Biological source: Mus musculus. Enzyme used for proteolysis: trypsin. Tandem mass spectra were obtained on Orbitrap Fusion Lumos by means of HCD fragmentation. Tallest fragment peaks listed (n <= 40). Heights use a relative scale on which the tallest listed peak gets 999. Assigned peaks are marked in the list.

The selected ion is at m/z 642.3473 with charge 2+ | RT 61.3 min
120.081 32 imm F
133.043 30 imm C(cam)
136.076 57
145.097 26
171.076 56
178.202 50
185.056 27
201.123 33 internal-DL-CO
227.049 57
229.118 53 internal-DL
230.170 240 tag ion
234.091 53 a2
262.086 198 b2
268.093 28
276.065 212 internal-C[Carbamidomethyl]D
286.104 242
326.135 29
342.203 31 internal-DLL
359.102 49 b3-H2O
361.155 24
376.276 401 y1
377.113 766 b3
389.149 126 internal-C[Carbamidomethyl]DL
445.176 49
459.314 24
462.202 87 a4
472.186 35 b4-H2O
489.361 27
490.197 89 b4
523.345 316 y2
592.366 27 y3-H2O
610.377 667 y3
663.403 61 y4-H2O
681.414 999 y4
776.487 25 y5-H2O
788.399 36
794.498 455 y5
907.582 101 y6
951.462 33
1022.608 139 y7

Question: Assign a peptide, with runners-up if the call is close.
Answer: TC[Carbamidomethyl]DLLASFK[TMT6plex] [high, 99%]

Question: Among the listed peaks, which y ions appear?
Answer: y1, y2, y3, y4, y5, y6 and y7.

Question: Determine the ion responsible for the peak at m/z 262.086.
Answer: You are looking at b2 at m/z 262.086, which corresponds to the first 2 residues (TC), charge 1+.

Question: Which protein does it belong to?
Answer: Serpin B6 (Serpinb6, Q60854), residues 101 to 109; number of other genes with the same peptide: 1.